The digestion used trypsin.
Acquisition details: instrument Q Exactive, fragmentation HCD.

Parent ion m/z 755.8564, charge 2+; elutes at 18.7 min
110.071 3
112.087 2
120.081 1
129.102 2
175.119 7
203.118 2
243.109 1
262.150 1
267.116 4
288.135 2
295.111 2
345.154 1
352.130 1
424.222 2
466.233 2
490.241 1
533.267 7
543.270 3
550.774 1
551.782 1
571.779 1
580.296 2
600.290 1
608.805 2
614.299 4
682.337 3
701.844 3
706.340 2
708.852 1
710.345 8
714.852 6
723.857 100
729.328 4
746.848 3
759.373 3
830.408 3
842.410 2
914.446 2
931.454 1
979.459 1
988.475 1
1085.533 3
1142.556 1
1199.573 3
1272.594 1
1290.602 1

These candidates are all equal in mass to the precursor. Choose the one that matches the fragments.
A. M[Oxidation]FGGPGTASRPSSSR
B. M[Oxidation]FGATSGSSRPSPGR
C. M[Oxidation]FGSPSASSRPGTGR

A
Matched b and y fragment ions: 10 for A, 6 for B and 6 for C.

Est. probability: 99%
Matched peaks: precursor-64^2 at 723.857 | y1 at 175.119 | y5 at 533.267 | a2 at 267.116 | y13-17 at 1199.573 | y11-17^2 at 543.270 | y8-17 at 830.408 | y14^2 at 682.337 | precursor-18^2 at 746.848 | y7-17 at 759.373 | y11-17 at 1085.533 | b2 at 295.111 | y8^2 at 424.222 | b10-64 at 914.446 | y13^2 at 608.805 | y9-17^2 at 466.233 | b3-64 at 288.135 | immonium R-17 at 112.087 | y12^2 at 580.296 | y11^2 at 551.782 | immonium F at 120.081 | y10-17 at 988.475 | y2 at 262.150 | b3 at 352.130 | y9-17 at 931.454 | b14-64 at 1272.594 | y12-17 at 1142.556 | y12-17^2 at 571.779 | y13-17^2 at 600.290 | b4-64 at 345.154